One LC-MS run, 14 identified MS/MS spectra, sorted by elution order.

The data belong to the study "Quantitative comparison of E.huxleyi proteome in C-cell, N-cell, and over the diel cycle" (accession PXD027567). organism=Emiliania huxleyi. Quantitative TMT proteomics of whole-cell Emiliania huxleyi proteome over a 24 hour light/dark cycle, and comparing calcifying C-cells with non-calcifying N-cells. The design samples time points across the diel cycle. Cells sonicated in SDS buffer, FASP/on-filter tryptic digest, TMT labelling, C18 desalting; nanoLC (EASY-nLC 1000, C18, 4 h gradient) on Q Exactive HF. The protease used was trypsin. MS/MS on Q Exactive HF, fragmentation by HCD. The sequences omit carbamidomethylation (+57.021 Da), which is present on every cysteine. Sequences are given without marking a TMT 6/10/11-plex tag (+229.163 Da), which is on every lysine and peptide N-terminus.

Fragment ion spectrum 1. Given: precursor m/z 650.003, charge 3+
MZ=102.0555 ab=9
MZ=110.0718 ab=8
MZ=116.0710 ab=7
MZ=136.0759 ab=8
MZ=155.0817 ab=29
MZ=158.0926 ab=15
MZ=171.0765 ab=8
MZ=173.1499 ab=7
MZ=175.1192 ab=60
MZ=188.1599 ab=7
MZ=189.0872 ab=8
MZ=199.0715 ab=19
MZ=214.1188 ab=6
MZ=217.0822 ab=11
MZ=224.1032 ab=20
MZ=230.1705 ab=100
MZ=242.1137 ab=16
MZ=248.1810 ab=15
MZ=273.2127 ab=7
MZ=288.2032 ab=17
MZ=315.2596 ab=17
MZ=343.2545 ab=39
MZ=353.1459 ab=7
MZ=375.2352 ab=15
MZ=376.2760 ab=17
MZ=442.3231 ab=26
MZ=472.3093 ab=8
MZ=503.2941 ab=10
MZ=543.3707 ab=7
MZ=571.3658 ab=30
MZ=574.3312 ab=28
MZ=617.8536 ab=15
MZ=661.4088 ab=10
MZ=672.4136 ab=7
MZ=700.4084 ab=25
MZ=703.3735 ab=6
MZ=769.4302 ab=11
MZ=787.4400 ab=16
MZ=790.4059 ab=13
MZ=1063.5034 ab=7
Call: IVEESPGSESEAQSLR at M+1 [99%]
Calculated monoisotopic mass: 1945.9796 Da | Share of listed intensity explained: 81% | Backbone bonds with an ion: 13 of 15 | Precursor neutral mass: 1946.987 Da (M+1 peak) | Residues whose order the peaks leave open: G7-E9
Fragment annotation: {"102.0555": "immonium E", "155.0817": "int(PG)", "158.0926": "y_1-17", "175.1192": "y_1", "189.0872": "int(ES-28)", "199.0715": "int(ES-18)", "217.0822": "int(ES)", "224.1032": "int(SPG-18)", "230.1705": "cleaved tag", "242.1137": "int(SPG)", "288.2032": "y_2", "315.2596": "a_1", "343.2545": "b_1", "375.2352": "y_3", "442.3231": "b_2", "503.2941": "y_4", "543.3707": "a_3", "571.3658": "b_3", "574.3312": "y_5", "672.4136": "a_4", "700.4084": "b_4", "703.3735": "y_6", "769.4302": "b_5-18", "787.4400": "b_5", "790.4059": "y_7", "1063.5034": "y_10"}

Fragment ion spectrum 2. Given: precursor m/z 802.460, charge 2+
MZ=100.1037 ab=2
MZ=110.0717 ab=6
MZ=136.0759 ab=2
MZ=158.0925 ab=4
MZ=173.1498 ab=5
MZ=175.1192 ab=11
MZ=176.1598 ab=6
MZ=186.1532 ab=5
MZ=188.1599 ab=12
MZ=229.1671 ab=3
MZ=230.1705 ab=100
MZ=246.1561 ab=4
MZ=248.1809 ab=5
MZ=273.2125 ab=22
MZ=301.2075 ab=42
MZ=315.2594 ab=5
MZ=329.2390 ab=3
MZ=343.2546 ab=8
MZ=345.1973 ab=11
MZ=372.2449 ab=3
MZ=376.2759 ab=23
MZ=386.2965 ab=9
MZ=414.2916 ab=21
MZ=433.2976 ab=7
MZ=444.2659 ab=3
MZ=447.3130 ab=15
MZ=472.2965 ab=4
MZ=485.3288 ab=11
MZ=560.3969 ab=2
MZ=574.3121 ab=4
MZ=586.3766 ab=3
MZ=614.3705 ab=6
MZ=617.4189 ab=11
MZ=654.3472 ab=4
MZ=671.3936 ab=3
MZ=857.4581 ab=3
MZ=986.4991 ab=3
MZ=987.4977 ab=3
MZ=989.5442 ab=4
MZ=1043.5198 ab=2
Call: ALAEGEGEGIAK at M+1 [99%]
Calculated monoisotopic mass: 1601.9030 Da | Share of listed intensity explained: 71% | Backbone bonds with an ion: 10 of 11 | Precursor neutral mass: 1602.905 Da (M+1 peak) | Residues whose order the peaks leave open: E6-G7
Fragment annotation: {"230.1705": "cleaved tag", "273.2125": "a_1", "301.2075": "b_1", "376.2759": "y_1", "386.2965": "a_2", "414.2916": "b_2", "447.3130": "y_2", "485.3288": "b_3", "560.3969": "y_3", "586.3766": "a_4", "614.3705": "b_4", "617.4189": "y_4", "671.3936": "b_5", "857.4581": "b_7", "986.4991": "b_8", "987.4977": "b_8 isotope", "989.5442": "y_8", "1043.5198": "b_9"}

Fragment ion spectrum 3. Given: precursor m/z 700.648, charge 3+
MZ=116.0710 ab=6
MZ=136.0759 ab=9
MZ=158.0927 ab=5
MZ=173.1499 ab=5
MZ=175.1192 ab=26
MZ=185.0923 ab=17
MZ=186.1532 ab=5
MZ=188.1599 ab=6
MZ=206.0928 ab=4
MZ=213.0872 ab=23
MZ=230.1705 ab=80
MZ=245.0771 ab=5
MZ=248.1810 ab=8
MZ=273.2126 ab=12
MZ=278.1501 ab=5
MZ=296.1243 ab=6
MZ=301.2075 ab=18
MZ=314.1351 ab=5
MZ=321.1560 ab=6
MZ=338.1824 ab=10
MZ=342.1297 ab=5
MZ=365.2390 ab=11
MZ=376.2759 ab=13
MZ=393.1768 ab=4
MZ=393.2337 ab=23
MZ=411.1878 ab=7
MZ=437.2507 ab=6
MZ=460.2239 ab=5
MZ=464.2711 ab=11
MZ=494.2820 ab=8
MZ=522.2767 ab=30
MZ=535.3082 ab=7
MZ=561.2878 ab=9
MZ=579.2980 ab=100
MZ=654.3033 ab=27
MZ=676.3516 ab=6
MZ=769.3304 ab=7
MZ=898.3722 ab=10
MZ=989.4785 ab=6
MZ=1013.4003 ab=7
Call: YEGPPTDPDEDGCVYR at M+1 [99%]
Calculated monoisotopic mass: 2097.9152 Da | Share of listed intensity explained: 81% | Backbone bonds with an ion: 12 of 15 | Precursor neutral mass: 2098.922 Da (M+1 peak) | Residues whose order the peaks leave open: P5-D7, G12-C13
Fragment annotation: {"136.0759": "immonium Y", "158.0927": "y_1-17", "175.1192": "y_1", "185.0923": "int(DP-28)", "213.0872": "int(DP)", "230.1705": "cleaved tag", "245.0771": "int(DE)", "296.1243": "int(PTD-18)", "314.1351": "int(PTD)", "321.1560": "y_2-17", "338.1824": "y_2", "342.1297": "int(PDE)", "365.2390": "a_1", "393.2337": "b_1", "411.1878": "int(PPTD)", "437.2507": "y_3", "494.2820": "a_2", "522.2767": "b_2", "561.2878": "b_3-18", "579.2980": "b_3", "654.3033": "y_5", "676.3516": "b_4", "769.3304": "y_6", "898.3722": "y_7", "989.4785": "b_7", "1013.4003": "y_8"}

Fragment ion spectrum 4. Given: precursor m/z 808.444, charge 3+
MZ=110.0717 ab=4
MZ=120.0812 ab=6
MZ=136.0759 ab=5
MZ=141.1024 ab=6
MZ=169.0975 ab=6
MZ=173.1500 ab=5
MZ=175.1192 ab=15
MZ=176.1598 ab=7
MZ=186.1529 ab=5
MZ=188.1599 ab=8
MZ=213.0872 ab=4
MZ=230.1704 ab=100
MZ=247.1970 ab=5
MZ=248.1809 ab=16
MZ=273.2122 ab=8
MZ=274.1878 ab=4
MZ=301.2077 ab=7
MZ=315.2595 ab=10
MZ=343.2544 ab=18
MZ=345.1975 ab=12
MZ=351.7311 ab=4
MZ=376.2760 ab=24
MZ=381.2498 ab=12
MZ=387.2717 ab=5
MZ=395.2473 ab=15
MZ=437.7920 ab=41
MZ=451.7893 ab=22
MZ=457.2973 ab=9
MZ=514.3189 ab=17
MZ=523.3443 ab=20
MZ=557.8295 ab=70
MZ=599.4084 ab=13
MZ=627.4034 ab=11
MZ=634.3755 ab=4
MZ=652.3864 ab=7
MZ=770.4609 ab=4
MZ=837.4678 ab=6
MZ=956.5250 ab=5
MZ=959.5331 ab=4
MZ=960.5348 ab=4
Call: DKSLPDPASTDNAEFK at M+1 [99%]
Calculated monoisotopic mass: 2421.2996 Da | Share of listed intensity explained: 53% | Backbone bonds with an ion: 9 of 15 | Precursor neutral mass: 2422.310 Da (M+1 peak) | Residues whose order the peaks leave open: P5-D6, P7-D11, N12-A13
Fragment annotation: {"120.0812": "immonium F", "230.1704": "cleaved tag", "345.1975": "b_1", "351.7311": "b_2^2", "376.2760": "y_1", "395.2473": "b_3^2", "451.7893": "b_4^2", "523.3443": "y_2", "557.8295": "b_6^2", "634.3755": "y_3-18", "652.3864": "y_3", "837.4678": "y_5"}

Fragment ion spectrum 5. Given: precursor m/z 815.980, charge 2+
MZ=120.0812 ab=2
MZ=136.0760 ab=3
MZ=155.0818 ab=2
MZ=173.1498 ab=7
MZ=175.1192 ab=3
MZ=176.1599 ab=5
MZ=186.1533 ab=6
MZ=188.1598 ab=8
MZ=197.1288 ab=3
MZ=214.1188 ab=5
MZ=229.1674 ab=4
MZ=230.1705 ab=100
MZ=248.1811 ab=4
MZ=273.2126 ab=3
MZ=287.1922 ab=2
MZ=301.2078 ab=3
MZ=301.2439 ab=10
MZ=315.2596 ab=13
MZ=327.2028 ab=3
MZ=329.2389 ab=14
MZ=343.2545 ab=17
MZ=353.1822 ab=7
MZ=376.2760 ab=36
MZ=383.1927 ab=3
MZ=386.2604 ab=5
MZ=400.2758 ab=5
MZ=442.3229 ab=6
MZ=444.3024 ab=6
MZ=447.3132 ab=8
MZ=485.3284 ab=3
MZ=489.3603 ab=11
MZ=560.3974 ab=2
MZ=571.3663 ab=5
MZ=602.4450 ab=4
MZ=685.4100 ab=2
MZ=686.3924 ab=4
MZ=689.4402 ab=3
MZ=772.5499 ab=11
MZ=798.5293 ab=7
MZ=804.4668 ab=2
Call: ITPGIDDEIAK at M+1 [99%]
Calculated monoisotopic mass: 1628.9391 Da | Share of listed intensity explained: 55% | Backbone bonds with an ion: 7 of 10 | Precursor neutral mass: 1629.945 Da (M+1 peak) | Residues whose order the peaks leave open: P3-D6
Fragment annotation: {"230.1705": "cleaved tag", "315.2596": "a_1", "343.2545": "b_1", "376.2760": "y_1", "383.1927": "int(PGID)", "444.3024": "b_2", "447.3132": "y_2", "560.3974": "y_3", "689.4402": "y_4", "804.4668": "y_5"}

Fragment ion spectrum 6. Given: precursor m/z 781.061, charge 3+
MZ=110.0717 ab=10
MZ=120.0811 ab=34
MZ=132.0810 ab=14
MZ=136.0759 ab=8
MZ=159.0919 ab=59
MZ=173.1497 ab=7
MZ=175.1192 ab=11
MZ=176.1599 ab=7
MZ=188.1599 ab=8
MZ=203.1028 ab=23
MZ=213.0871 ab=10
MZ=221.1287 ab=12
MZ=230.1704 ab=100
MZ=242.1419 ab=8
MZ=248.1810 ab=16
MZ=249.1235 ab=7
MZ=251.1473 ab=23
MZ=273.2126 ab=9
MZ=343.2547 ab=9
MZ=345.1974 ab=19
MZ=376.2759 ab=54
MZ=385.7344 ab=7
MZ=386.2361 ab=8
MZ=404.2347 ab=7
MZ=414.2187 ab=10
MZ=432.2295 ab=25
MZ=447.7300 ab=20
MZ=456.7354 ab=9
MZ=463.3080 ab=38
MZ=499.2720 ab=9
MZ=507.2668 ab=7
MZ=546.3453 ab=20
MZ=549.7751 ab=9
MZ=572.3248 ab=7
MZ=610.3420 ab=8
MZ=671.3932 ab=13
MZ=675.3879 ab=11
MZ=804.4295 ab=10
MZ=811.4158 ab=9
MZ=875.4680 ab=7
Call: DSPPGQTFGVWAEEM[+15.9949]SK at M+1 [85%]
Calculated monoisotopic mass: 2339.1509 Da | Share of listed intensity explained: 60% | Backbone bonds with an ion: 6 of 16 | Precursor neutral mass: 2340.161 Da (M+1 peak) | Residues whose order the peaks leave open: P3-Q6, T7-E14
Fragment annotation: {"120.0811": "immonium F", "159.0919": "immonium W", "230.1704": "cleaved tag", "345.1974": "b_1", "376.2759": "y_1", "404.2347": "a_2", "414.2187": "b_2-18", "432.2295": "b_2", "463.3080": "y_2", "546.3453": "y_3-64", "610.3420": "y_3", "675.3879": "y_4-64", "804.4295": "y_5-64", "811.4158": "b_6", "875.4680": "y_6-64"}

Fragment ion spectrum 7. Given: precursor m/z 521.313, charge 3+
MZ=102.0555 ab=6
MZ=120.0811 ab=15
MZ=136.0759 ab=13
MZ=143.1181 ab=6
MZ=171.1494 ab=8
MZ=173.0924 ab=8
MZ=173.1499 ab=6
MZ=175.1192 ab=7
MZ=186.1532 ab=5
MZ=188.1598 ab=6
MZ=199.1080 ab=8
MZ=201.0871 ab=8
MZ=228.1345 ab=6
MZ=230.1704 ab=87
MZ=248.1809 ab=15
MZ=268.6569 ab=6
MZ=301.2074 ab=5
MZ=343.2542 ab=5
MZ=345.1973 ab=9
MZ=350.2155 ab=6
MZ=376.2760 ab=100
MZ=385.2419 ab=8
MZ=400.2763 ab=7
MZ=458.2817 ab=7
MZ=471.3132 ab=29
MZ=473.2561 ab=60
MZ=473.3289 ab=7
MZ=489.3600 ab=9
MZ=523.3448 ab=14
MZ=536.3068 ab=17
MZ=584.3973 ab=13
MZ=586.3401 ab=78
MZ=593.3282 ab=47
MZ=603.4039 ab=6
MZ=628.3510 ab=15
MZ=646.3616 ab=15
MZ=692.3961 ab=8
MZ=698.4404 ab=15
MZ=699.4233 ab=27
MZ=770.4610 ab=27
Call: AGDIIAVVGCK at M+1 [99%]
Calculated monoisotopic mass: 1559.9111 Da | Share of listed intensity explained: 62% | Backbone bonds with an ion: 9 of 10 | Precursor neutral mass: 1560.917 Da (M+1 peak) | Residues whose order the peaks leave open: G2-D3
Fragment annotation: {"230.1704": "cleaved tag", "268.6569": "y_2^2", "301.2074": "b_1", "376.2760": "y_1", "473.2561": "b_3", "536.3068": "y_2", "586.3401": "b_4", "593.3282": "y_3", "692.3961": "y_4", "699.4233": "b_5", "770.4610": "b_6"}

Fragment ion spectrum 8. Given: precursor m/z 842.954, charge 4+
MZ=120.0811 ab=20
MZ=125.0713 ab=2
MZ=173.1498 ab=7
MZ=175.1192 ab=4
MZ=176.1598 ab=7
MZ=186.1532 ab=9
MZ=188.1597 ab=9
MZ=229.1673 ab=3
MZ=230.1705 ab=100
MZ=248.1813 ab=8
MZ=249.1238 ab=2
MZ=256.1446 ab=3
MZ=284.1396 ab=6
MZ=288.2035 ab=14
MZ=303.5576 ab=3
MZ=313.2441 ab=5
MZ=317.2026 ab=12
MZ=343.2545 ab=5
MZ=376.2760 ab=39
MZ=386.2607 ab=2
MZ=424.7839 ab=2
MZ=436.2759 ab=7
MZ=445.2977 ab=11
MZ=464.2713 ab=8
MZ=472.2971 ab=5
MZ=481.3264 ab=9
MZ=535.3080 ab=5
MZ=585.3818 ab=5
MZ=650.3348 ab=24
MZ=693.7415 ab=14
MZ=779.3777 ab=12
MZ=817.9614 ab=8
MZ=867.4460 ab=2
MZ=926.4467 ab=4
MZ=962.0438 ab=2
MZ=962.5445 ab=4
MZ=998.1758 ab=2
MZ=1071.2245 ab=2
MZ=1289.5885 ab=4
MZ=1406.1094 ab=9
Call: SFADEFTFDSKPWSSSEIKDK at M+1 [99%]
Calculated monoisotopic mass: 3366.7795 Da | Share of listed intensity explained: 74% | Backbone bonds with an ion: 11 of 20 | Precursor neutral mass: 3367.787 Da (M+1 peak) | Residues whose order the peaks leave open: T7-D9, S10-K11, P12-E17, K19-D20
Fragment annotation: {"120.0811": "immonium F", "230.1705": "cleaved tag", "249.1238": "int(FT)", "256.1446": "int(PW-28)", "284.1396": "int(PW)", "317.2026": "b_1", "376.2760": "y_1", "424.7839": "y_3^2", "436.2759": "a_2", "445.2977": "int(SK)", "464.2713": "b_2", "481.3264": "y_4^2", "535.3080": "b_3", "650.3348": "b_4", "693.7415": "y_12^3", "779.3777": "b_5", "817.9614": "y_10^2", "867.4460": "b_11^2", "926.4467": "b_6", "998.1758": "b_20^3", "1289.5885": "b_9"}

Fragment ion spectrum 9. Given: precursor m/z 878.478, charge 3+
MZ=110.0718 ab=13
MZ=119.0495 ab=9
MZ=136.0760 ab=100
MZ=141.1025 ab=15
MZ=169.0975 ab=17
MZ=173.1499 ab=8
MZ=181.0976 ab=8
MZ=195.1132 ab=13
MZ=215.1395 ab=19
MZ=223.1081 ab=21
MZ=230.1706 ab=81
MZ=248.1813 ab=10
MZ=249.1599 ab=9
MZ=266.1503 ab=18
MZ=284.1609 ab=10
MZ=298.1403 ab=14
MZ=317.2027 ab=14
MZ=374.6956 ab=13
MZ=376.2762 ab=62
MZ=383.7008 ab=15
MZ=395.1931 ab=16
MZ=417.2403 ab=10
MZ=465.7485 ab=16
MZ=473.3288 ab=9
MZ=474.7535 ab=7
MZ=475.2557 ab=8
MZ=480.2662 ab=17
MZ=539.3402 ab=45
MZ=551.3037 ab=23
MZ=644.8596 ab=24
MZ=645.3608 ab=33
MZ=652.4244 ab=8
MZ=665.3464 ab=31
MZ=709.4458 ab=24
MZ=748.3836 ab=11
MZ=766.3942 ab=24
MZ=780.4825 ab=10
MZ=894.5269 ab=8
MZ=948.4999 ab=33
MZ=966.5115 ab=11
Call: SYANTISYLTPPAENAGLYK at M+2 [99%]
Calculated monoisotopic mass: 2630.3998 Da | Share of listed intensity explained: 81% | Backbone bonds with an ion: 13 of 19 | Precursor neutral mass: 2632.412 Da (M+2 peak) | Residues whose order the peaks leave open: I6-S7, Y8-T10, P11-E14
Fragment annotation: {"136.0760": "immonium Y", "141.1025": "int(PA-28)", "169.0975": "int(PA)", "195.1132": "int(PP)", "215.1395": "int(TI)", "230.1706": "cleaved tag", "266.1503": "int(PPA)", "298.1403": "int(PAE)", "317.2027": "b_1", "376.2762": "y_1", "395.1931": "int(PPAE)", "475.2557": "int(YLTP)", "480.2662": "b_2", "539.3402": "y_2", "551.3037": "b_3", "644.8596": "y_10^2", "645.3608": "y_10^2 isotope", "652.4244": "y_3", "665.3464": "b_4", "709.4458": "y_4", "748.3836": "b_5-18", "766.3942": "b_5", "780.4825": "y_5", "894.5269": "y_6", "948.4999": "b_7-18", "966.5115": "b_7"}

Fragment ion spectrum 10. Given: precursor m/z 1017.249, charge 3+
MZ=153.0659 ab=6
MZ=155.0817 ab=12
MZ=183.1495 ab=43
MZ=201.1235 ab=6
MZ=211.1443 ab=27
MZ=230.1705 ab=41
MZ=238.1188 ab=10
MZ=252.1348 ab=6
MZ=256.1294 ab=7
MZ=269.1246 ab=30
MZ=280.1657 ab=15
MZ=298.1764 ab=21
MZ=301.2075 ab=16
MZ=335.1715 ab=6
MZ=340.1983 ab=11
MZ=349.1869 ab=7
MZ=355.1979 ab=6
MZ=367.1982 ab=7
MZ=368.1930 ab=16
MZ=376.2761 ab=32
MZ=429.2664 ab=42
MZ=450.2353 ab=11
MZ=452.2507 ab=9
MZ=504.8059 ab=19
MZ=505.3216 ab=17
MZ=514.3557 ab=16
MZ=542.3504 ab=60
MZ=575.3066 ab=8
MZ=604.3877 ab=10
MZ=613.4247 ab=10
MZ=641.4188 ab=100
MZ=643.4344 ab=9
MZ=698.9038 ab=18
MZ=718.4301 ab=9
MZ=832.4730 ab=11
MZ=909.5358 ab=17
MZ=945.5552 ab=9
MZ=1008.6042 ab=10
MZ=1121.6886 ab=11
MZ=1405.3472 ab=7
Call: AQLVPGNVLPLSSM[+15.9949]PPGTVINNVEK at M+1 [95%]
Calculated monoisotopic mass: 3047.7095 Da | Share of listed intensity explained: 88% | Backbone bonds with an ion: 14 of 24 | Precursor neutral mass: 3048.725 Da (M+1 peak) | Residues whose order the peaks leave open: P5-N7, P10-M14, P15-V19
Fragment annotation: {"155.0817": "int(PG)", "183.1495": "int(LP-28)", "201.1235": "int(LS)", "211.1443": "int(LP)", "230.1705": "cleaved tag", "238.1188": "int(PGT-18)", "252.1348": "int(PPG)", "256.1294": "int(PGT)", "269.1246": "int(PGN)", "280.1657": "int(PLS-18)", "298.1764": "int(PLS)", "301.2075": "b_1", "355.1979": "int(PGTV)", "368.1930": "int(VPGN)", "376.2761": "y_1", "429.2664": "b_2", "452.2507": "int(PPGTV)", "505.3216": "y_2", "514.3557": "a_3", "542.3504": "b_3", "604.3877": "y_3", "613.4247": "a_4", "641.4188": "b_4", "698.9038": "y_11^2", "718.4301": "y_4", "832.4730": "y_5", "909.5358": "b_7", "945.5552": "y_6", "1008.6042": "b_8", "1121.6886": "b_9"}

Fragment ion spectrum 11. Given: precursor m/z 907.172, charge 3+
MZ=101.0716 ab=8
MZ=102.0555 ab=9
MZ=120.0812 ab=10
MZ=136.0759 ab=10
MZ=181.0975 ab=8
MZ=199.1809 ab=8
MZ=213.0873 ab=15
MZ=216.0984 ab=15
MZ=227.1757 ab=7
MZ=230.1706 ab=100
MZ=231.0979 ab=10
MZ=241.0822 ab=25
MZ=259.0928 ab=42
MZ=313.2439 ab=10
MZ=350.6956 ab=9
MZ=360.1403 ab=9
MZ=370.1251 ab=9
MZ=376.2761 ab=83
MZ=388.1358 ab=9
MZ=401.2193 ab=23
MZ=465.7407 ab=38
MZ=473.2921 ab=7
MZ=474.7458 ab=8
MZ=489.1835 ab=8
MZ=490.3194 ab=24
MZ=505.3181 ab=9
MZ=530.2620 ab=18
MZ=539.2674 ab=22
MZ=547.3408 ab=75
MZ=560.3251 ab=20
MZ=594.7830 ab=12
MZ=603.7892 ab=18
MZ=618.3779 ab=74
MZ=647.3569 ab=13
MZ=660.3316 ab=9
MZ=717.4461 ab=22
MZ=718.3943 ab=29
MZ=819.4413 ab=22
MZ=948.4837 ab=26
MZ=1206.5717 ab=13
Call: TTQSATEEELLLISQQVAGNK at M+1 [99%]
Calculated monoisotopic mass: 2717.4853 Da | Share of listed intensity explained: 77% | Backbone bonds with an ion: 11 of 20 | Precursor neutral mass: 2718.494 Da (M+1 peak) | Residues whose order the peaks leave open: T1-Q3, L10-Q16
Fragment annotation: {"101.0716": "immonium Q", "102.0555": "immonium E", "199.1809": "int(LL-28)", "213.0873": "int(TE-18)", "216.0984": "int(QS)", "227.1757": "int(LL)", "230.1706": "cleaved tag", "231.0979": "int(TE)", "241.0822": "int(EE-18)", "259.0928": "int(EE)", "360.1403": "int(TEE)", "370.1251": "int(EEE-18)", "376.2761": "y_1", "388.1358": "int(EEE)", "473.2921": "y_2-17", "489.1835": "int(TEEE)", "490.3194": "y_2", "547.3408": "y_3", "560.3251": "b_3", "618.3779": "y_4", "647.3569": "b_4", "717.4461": "y_5", "718.3943": "b_5", "819.4413": "b_6", "948.4837": "b_7", "1206.5717": "b_9"}

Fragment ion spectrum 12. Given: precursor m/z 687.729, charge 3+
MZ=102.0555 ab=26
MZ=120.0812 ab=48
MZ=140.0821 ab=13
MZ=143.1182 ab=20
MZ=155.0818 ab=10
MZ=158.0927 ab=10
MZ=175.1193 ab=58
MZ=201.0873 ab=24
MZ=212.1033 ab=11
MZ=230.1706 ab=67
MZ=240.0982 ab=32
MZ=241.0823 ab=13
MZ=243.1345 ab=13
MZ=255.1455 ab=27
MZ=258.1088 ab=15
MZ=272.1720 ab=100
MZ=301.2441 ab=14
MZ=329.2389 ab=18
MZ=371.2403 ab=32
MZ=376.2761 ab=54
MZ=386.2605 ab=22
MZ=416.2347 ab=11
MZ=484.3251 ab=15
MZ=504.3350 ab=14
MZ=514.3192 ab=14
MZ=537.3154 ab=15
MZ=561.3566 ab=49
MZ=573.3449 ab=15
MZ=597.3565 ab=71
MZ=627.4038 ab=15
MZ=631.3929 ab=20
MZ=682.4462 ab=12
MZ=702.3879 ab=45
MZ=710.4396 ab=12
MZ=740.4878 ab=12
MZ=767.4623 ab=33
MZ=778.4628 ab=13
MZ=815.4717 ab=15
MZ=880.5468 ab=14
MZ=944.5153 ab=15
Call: TLEEIEAEILQGQK at M+2 [95%]
Calculated monoisotopic mass: 2058.1614 Da | Share of listed intensity explained: 29% | Backbone bonds with an ion: 7 of 13 | Precursor neutral mass: 2060.165 Da (M+2 peak) | Residues whose order the peaks leave open: T1-E3, A7-Q11
Fragment annotation: {"102.0555": "immonium E", "230.1706": "cleaved tag", "376.2761": "y_1", "504.3350": "y_2", "561.3566": "y_3", "573.3449": "b_3", "702.3879": "b_4", "815.4717": "b_5", "944.5153": "b_6"}

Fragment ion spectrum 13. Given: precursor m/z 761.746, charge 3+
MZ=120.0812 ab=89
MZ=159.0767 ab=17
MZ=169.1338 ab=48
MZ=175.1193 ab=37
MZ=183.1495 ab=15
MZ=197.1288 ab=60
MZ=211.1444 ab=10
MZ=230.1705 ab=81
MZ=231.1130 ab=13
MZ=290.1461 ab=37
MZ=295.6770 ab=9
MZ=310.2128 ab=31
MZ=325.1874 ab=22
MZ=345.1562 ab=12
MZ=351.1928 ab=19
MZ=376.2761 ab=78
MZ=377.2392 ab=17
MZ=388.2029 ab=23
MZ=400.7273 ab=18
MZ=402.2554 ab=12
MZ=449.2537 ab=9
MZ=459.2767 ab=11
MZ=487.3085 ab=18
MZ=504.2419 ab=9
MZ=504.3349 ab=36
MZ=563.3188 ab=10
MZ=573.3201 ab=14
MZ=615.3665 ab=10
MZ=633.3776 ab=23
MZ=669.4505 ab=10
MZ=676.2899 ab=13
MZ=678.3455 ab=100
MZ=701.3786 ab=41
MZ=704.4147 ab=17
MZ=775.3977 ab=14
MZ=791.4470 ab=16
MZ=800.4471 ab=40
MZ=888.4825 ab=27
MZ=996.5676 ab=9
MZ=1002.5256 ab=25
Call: FWDPLNFTGALSAEQK at M+1 [99%]
Calculated monoisotopic mass: 2281.2149 Da | Share of listed intensity explained: 57% | Backbone bonds with an ion: 11 of 15 | Precursor neutral mass: 2282.216 Da (M+1 peak) | Residues whose order the peaks leave open: F7-L11
Fragment annotation: {"120.0812": "immonium F", "159.0767": "int(TG)", "183.1495": "int(PL-28)", "211.1444": "int(PL)", "230.1705": "cleaved tag", "325.1874": "int(PLN)", "376.2761": "y_1", "377.2392": "b_1", "487.3085": "y_2-17", "504.3349": "y_2", "563.3188": "b_2", "615.3665": "y_3-18", "633.3776": "y_3", "678.3455": "b_3", "704.4147": "y_4", "775.3977": "b_4", "791.4470": "y_5", "888.4825": "b_5", "1002.5256": "b_6"}

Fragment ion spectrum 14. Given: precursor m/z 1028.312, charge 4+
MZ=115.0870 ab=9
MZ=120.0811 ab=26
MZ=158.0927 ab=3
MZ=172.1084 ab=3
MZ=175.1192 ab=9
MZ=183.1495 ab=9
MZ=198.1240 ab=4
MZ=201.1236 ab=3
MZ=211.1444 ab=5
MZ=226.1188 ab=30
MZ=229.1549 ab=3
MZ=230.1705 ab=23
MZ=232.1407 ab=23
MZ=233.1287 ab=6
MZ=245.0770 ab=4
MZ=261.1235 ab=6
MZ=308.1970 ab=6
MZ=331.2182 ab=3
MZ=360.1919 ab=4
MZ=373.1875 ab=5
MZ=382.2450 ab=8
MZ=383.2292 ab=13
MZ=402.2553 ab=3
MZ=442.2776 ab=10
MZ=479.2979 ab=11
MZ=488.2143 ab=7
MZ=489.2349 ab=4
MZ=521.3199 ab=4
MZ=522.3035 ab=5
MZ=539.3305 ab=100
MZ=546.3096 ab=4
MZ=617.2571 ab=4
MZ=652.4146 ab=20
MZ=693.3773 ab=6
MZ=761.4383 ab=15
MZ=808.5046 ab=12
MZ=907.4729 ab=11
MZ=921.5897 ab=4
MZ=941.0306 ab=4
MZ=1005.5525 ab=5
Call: TAGSFVDVTGKPYVEVDTFVPQFDEIGVLPPIGR at M+2 [90%]
Calculated monoisotopic mass: 4107.1974 Da | Share of listed intensity explained: 88% | Backbone bonds with an ion: 15 of 33 | Precursor neutral mass: 4109.219 Da (M+2 peak) | Residues whose order the peaks leave open: G3-S4, V6-D7, V8-K11, P12-V14, V16-E25, G27-V28, P31-I32
Fragment annotation: {"120.0811": "immonium F", "158.0927": "y_1-17", "175.1192": "y_1", "183.1495": "int(LP-28)", "198.1240": "int(PQ-28)", "201.1236": "int(VT)", "211.1444": "int(LP)", "226.1188": "int(PQ)", "230.1705": "cleaved tag", "232.1407": "y_2", "233.1287": "int(PY-28)", "245.0770": "int(DE)", "261.1235": "int(PY)", "308.1970": "int(LPP)", "331.2182": "b_1", "360.1919": "int(PYV)", "373.1875": "int(PQF)", "402.2553": "b_2", "442.2776": "y_4", "488.2143": "int(PQFD)", "489.2349": "int(PYVE)", "522.3035": "y_5-17", "539.3305": "y_5", "546.3096": "b_4", "617.2571": "int(PQFDE)", "652.4146": "y_6", "693.3773": "b_5", "761.4383": "b_11^2", "808.5046": "y_8", "907.4729": "b_7", "921.5897": "y_9", "941.0306": "b_14^2", "1005.5525": "b_15^2"}